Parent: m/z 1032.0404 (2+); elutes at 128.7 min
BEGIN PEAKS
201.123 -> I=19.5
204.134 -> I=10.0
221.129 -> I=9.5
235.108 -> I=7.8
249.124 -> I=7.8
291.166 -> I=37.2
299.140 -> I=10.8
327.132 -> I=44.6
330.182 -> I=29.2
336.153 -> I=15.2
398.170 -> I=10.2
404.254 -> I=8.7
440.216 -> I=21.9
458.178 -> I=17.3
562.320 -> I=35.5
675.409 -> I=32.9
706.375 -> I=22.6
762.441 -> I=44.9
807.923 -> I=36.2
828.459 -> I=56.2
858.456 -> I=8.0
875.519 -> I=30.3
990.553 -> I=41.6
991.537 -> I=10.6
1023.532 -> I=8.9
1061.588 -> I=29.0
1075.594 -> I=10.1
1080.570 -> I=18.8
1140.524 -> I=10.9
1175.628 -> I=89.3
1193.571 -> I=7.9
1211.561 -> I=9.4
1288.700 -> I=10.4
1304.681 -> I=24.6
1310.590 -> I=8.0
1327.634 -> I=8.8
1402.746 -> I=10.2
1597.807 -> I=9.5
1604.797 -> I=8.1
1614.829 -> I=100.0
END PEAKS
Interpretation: LSFTPDNINADISLGTLSGK
Assignment confidence: confident, 99%
Lower-ranked matches: nothing close
Mods: none
Error: +3.9 ppm
Explained intensity: 75%
Bonds covered: 15 of 19
Protein: Protease 7 (ompT, P58603)
Protein positions: 25-44
Organism: Escherichia coli
Neutral mass: 2062.066 Da
Specificity: one end was not made by the enzyme
Residues the ladder does not order: L1-S2, P5-D6, G15-T16, G19-K20
Peak identities: 204.134 y2+ +GK, 291.166 y3+ +S, 404.254 y4+ +L, 562.320 y6+ +GT, 675.409 y7+ +L, 762.441 y8+ +S, 875.519 y9+ +I, 990.553 y10+ +D, 1061.588 y11+ +A, 1175.628 y12+ +N, 1288.700 y13+ +I, 1402.746 y14+ +N, 1614.829 y16+ +PD, 807.923 y16++, 858.456 y17++ +T, 201.123 b2+ +LS, 1597.807 y16-NH3+, 330.182 b3-H2O+, 1023.532 p-NH3++, 221.129 int(FT-CO), 235.108 int(SF), 249.124 int(FT), 327.132 int(PDN), 336.153 int(SFT), 440.216 int(PDNI)

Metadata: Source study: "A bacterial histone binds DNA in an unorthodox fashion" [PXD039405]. Sample conditions: organism: Bdellovibrio bacteriovorus; material: cells; extract: whole cell extract; method: Q Exactive, HCD, 120 min gradient. Protein cleavage by trypsin. Which fragmentation method? HCD.